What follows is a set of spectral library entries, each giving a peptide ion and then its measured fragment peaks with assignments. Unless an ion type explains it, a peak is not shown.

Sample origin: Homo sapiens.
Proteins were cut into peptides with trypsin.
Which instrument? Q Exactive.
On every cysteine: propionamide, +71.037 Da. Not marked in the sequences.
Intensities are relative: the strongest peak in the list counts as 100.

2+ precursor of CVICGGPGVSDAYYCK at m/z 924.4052
70.066 7 P immonium
72.081 4 V immonium
84.081 5 K-NH3 immonium
86.097 21 L/I immonium
129.102 6 y1-H2O
130.086 4 y1-NH3
136.075 5 Y immonium
147.058 26 a1
147.112 8 y1
212.102 1 int(GGP)
232.075 2 int(CG)
246.126 100 a2
260.142 6 int(IC-CO)
274.121 100 b2
288.137 6 int(IC)
289.097 6 int(CGG)
304.133 1 y2-NH3
321.158 22 y2
359.209 5 a3
387.205 30 b3
402.179 2 int(ICGG)
484.219 11 y3
587.268 1 y10^2
647.285 5 y4
718.324 3 y5
920.373 1 y7
Confidence: very high

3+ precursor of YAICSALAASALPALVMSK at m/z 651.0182
60.045 4 S immonium
70.066 19 P immonium
72.081 16 V immonium
74.061 2 y1^2
84.081 4 K-NH3 immonium
86.097 100 L/I immonium
104.053 6 M immonium
130.086 3 y1-NH3
136.076 8 Y immonium
141.066 2 int(SA-H2O)
141.102 2 int(PA-CO)
143.082 1 int(AA)
147.113 6 y1
159.077 3 int(SA)
169.097 7 int(PA)
183.150 3 int(LP-CO)
207.112 4 a2
211.145 3 int(LP)
212.103 12 int(AAS-H2O)
213.160 1 int(LV)
216.134 2 y2-H2O
230.115 3 int(AAS)
234.145 4 y2
235.108 5 b2
282.181 12 int(ALP)
365.185 6 y3
381.250 6 int(PALV)
446.204 1 int(AICS)
464.255 4 y4
512.290 1 int(PALVM)
609.275 1 b5
648.373 4 y6
680.308 4 b6
745.427 53 y7
793.387 2 b7
864.433 14 b8
Confidence: very high

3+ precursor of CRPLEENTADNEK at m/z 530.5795
70.066 56 P immonium
74.060 23 y1^2
84.045 59 E-H2O immonium
84.081 36 K-NH3 immonium
86.097 35 L/I immonium
87.056 23 N immonium
88.039 7 D immonium
102.055 100 E immonium
112.087 8 R-NH3 immonium
129.102 40 y1-H2O
130.086 12 y1-NH3
147.058 7 a1
147.113 21 y1
258.145 9 y2-H2O
271.149 3 b4^2
276.155 7 y2
314.127 11 b2-NH3
331.153 24 b2
340.188 2 int(PLE)
390.198 16 y3
505.222 18 y4
513.293 40 a4
541.291 29 b4
576.261 29 y5
670.331 45 b5
677.309 10 y6
799.377 8 b6
Confidence: very high